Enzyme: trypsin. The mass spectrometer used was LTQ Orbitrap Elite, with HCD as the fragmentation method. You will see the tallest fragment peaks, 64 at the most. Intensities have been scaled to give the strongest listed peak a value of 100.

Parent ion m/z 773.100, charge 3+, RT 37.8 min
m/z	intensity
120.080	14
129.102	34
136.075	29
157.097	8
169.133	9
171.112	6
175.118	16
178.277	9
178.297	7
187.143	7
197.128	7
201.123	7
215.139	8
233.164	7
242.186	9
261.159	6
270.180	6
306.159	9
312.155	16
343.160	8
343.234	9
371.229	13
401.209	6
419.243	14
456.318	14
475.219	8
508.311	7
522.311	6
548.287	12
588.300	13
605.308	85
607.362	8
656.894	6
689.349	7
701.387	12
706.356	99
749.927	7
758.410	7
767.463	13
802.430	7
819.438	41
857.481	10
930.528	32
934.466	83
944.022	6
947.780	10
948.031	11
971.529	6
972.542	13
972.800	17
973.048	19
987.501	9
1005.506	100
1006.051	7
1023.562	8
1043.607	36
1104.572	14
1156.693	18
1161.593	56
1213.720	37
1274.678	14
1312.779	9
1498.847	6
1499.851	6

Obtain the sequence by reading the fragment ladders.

Precursor neutral mass is 2316.278 Da (m/z 773.100, charge state 3+).

y ladder, starting at 19.018 for water plus a proton, read from the C-terminus:
y1 175.118: +156.100 = R
y2 306.159: +131.041 = M
y3 419.243: +113.084 = L/I
y4 548.287: +129.044 = E
y5 605.308: +57.021 = G
y6 706.356: +101.048 = T
y7 819.438: +113.082 = L/I
y8 934.466: +115.028 = D
y9 1005.506: +71.040 = A
y10 1104.572: +99.066 = V
y11 1161.593: +57.021 = G
y12 1274.678: +113.085 = L/I
The last y ion falls 1042.61 short of MH+, which corresponds to a gap, not read here

b ions, from the N-terminus, starting at a proton (1.007):
b2 242.186: +241.179 = a gap, perhaps K + L/I
b4 456.318: +214.132 = a gap, perhaps L/I + T
b(n) 767.463: +311.145 = a gap, not read here
b(n) 930.528: +163.065 = Y
b(n) 1043.607: +113.079 = L/I
b(n) 1156.693: +113.086 = L/I
b(n) 1213.720: +57.027 = G
b(n) 1312.779: +99.059 = V
b(n) 1498.847: +186.068 = a gap, perhaps W, or A + D, or E + G

From these steps alone: <gap 241.179><gap 214.132><gap 311.145>YLLGVADLTGELMR. L = Leu or Ile.

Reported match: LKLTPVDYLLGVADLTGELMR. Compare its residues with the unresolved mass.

LK weighs 241.179, for the gap of 241.179.
LT weighs 214.132, for the gap of 214.132.
PVD weighs 311.148, for the gap of 311.145.
Calculated mass 2316.276 Da; observed 2316.278 Da.

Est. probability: 98%
Peak annotations: 129.102 -> internal GV-CO, 136.075 -> imm Y, 157.097 -> internal GV, 169.133 -> b3-H2O++, 171.112 -> internal LG, 175.118 -> y1, 187.143 -> internal LT-CO, 197.128 -> internal PV, 215.139 -> internal LT, 242.186 -> b2, 270.180 -> internal LGV, 306.159 -> y2, 312.155 -> internal PVD, 343.160 -> internal GVAD, 343.234 -> internal KLT, 419.243 -> y3, 456.318 -> b4, 475.219 -> internal PVDY, 522.311 -> b9++, 548.287 -> y4, 588.300 -> internal PVDYL, 605.308 -> y5, 607.362 -> b11++, 656.894 -> b12++, 701.387 -> internal PVDYLL, 706.356 -> y6, 749.927 -> b14++, 767.463 -> b7, 819.438 -> y7, 930.528 -> b8, 934.466 -> y8, 987.501 -> y9-H2O, 1005.506 -> y9, 1043.607 -> b9, 1104.572 -> y10, 1156.693 -> b10, 1161.593 -> y11, 1213.720 -> b11, 1274.678 -> y12, 1312.779 -> b12, 1498.847 -> b14, 1499.851 -> b14 M+1